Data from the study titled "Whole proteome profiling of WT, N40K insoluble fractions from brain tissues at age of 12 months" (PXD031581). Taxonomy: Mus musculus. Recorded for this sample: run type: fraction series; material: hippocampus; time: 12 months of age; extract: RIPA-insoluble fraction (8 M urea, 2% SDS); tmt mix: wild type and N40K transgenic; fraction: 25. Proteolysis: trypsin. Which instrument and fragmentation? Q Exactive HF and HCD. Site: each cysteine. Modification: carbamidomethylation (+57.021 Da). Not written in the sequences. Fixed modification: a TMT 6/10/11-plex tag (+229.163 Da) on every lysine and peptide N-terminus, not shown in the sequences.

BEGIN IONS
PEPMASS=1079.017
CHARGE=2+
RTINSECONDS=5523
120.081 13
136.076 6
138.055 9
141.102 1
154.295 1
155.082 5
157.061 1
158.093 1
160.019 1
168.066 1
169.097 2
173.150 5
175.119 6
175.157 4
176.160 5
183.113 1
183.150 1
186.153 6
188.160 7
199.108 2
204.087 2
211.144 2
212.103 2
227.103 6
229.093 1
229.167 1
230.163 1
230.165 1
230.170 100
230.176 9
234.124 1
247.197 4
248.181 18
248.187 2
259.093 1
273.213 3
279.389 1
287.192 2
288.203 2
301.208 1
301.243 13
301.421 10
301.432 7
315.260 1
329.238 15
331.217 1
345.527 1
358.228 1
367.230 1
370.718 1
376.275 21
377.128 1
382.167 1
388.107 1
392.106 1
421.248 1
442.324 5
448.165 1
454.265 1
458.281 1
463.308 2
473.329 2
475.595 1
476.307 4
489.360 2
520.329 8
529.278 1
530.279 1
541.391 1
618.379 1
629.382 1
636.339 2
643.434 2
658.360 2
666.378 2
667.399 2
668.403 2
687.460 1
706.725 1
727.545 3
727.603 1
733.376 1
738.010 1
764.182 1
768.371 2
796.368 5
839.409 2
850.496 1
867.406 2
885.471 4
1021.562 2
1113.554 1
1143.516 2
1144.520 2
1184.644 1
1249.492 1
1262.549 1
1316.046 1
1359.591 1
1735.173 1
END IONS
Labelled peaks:
- y1 +K, 376.28
- y2 +S, 463.31
- y3 +G, 520.33
- y4 +F, 667.40
- y6 +SM, 885.47
- b1 +V, 329.24
- b2 +F, 476.31
- b3 +C, 636.34
- b4 +C, 796.37
- b5 +A, 867.41
- b7 +FE, 1143.52
- b9 +ES, 1359.59
- a1, 301.24
- a4, 768.37
- a5, 839.41
- CCA internal, 392.11
- Imm-F, 120.08
- cleaved tag, 230.17
- b7 isotope, 1144.52
Possible peptides:
  VFCCAFEESMFGSK: 0.99
Modifications: only the fixed ones
Calculated mass: 2156.0147 Da
Cleavages seen: 12 of 13
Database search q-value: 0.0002
Protein: Gamma-aminobutyric acid type B receptor subunit 2 (Gabbr2, Q80T41)
Protein positions: 262-275
Species: Mus musculus